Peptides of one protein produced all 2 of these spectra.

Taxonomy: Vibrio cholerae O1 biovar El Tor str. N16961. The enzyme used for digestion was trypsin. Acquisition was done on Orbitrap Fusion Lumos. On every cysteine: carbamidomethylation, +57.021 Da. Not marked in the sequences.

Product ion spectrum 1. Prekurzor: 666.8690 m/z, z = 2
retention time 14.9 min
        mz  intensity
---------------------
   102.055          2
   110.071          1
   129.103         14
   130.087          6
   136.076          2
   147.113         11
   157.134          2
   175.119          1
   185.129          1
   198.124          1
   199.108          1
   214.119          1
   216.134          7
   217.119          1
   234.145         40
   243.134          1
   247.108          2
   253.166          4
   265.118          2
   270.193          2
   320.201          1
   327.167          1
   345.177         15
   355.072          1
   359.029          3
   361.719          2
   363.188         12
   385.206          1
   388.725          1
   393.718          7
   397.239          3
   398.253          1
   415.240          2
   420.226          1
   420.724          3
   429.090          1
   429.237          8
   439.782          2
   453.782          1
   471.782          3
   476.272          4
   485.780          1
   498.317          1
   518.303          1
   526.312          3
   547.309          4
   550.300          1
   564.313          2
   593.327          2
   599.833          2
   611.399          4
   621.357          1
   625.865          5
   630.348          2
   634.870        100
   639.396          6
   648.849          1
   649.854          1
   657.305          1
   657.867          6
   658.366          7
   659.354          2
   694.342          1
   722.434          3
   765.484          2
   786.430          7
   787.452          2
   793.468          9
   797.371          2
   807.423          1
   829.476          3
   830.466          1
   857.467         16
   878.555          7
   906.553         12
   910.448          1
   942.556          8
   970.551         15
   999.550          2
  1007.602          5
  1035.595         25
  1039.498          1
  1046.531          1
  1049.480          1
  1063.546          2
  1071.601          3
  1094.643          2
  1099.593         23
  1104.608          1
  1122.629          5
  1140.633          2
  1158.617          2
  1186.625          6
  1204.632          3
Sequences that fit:
* LRQQLM(+15.99)AIESK | 0.99
Fragment annotation: 634.870 precursor-CH4SO++, 234.145 y2, 1035.595 b9-CH4SO, 1099.593 b9, 857.467 b7, 345.177 y3-H2O, 970.551 b8, 129.103 y1-H2O, 363.188 y3, 906.553 b8-CH4SO, 147.113 y1, 793.468 b7-CH4SO, 429.237 b7++, 942.556 a8, 216.134 y2-H2O, 786.430 b6, 658.366 precursor-H2O++ 13C, 393.718 b6++, 639.396 b5, 657.867 precursor-H2O++, 1186.625 b10, 130.087 y1-NH3, 1122.629 b10-CH4SO, 547.309 y5, 253.166 b2-NH3, 476.272 y4, 611.399 a5, 1071.601 a9, 526.312 b4, 722.434 b6-CH4SO, 829.476 a7, 420.724 b7-NH3++, 270.193 b2, 630.348 y6-CH4SO, 157.134 internal AI-CO, 102.055 imm. E, 999.550 y9-CH4SO, 1063.546 y9, 485.780 b8++, 185.129 internal AI, 385.206 b6-NH3++, 550.300 b9++, 217.119 y2-NH3, 807.423 y7, 694.342 y6, 498.317 a4, 398.253 b3, 320.201 b5++, 243.134 internal IE

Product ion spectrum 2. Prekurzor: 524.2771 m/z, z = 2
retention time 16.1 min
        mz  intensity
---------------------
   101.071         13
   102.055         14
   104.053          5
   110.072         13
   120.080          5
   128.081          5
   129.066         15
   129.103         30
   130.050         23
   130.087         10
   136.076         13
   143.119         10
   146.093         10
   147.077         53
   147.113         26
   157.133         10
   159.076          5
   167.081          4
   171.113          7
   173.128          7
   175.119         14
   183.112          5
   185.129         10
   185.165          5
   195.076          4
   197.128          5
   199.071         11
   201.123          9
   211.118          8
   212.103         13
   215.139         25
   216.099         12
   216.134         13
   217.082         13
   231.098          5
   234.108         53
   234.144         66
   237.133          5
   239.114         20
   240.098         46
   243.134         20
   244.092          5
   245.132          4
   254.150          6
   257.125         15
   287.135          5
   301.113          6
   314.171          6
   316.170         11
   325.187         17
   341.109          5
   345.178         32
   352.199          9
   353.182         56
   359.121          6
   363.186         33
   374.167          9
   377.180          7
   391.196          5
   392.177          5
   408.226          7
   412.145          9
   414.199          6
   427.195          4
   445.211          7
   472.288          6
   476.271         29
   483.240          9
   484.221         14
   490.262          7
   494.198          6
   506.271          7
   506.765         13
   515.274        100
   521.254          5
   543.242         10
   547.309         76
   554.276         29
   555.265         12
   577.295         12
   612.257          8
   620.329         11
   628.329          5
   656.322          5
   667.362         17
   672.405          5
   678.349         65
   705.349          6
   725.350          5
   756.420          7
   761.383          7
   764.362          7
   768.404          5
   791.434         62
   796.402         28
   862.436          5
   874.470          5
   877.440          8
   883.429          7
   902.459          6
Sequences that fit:
* QQLMAIESK | 0.99
Fragment annotation: 515.274 precursor-H2O++, 547.309 y5, 234.144 y2, 678.349 y6, 791.434 y7, 353.182 b3-NH3, 240.098 b2-NH3, 363.186 y3, 345.178 y3-H2O, 129.103 y1-H2O, 554.276 b5-H2O, 476.271 y4, 796.402 b7-H2O, 147.113 y1, 215.139 internal IE-CO, 243.134 internal IE, 239.114 b2-H2O, 667.362 b6-H2O, 257.125 b2, 484.221 b4-NH3, 102.055 imm. E, 101.071 a1, 217.082 internal ES, 216.134 y2-H2O, 555.265 b5-NH3, 199.071 internal ES-H2O, 316.170 internal LMA, 130.087 y1-NH3, 185.129 internal AI, 157.133 internal AI-CO, 352.199 b3-H2O, 483.240 b4-H2O, 883.429 b8-H2O, 445.211 internal MAIE, 902.459 y8-NH3, 314.171 internal AIE, 104.053 imm. M, 245.132 internal LM

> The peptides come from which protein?
Phosphate transport regulator (VC_2441, Q9KPD1).

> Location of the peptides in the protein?
LRQQLMAIESK (181-191), QQLMAIESK (183-191).

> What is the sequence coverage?
Residue count: 11 covered of 228 total (5%).